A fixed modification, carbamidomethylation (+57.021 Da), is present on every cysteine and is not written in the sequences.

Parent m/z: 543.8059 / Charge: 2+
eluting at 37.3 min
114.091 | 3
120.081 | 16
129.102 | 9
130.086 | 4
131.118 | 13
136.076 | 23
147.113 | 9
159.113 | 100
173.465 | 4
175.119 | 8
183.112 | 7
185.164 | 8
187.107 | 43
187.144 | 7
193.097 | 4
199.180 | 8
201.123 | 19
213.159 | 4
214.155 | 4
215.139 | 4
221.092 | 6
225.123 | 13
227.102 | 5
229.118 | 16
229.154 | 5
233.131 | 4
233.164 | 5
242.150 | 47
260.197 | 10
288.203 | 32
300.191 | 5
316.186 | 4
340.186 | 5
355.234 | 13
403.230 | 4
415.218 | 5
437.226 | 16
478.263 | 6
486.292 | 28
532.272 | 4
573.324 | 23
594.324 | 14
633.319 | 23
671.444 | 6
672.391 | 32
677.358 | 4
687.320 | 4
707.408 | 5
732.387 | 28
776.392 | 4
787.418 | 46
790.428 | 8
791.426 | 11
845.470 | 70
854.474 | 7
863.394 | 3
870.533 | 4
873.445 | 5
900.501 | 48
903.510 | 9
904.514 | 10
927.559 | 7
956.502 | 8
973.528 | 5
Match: SVIDVSPELK [secure]
Chemical formula: C48H83N11O17; Theoretical neutral mass: 1085.5968 Da; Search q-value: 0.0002; Order not shown by the fragments: S1-V2, P7-E8
Peaks accounted for: y1-H2O = 129.102; y1-NH3 = 130.086; y1 = 147.113; a2 = 159.113; b2 = 187.107; y2 = 260.197; b3 = 300.191; internal PEL = 340.186; b4 = 415.218; y4 = 486.292; y5 = 573.324; y6 = 672.391; y7 = 787.418; y8 = 900.501

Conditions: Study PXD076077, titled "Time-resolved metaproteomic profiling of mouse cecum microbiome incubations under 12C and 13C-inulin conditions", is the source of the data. Protease used: trypsin. Acquired on Orbitrap Fusion with HCD.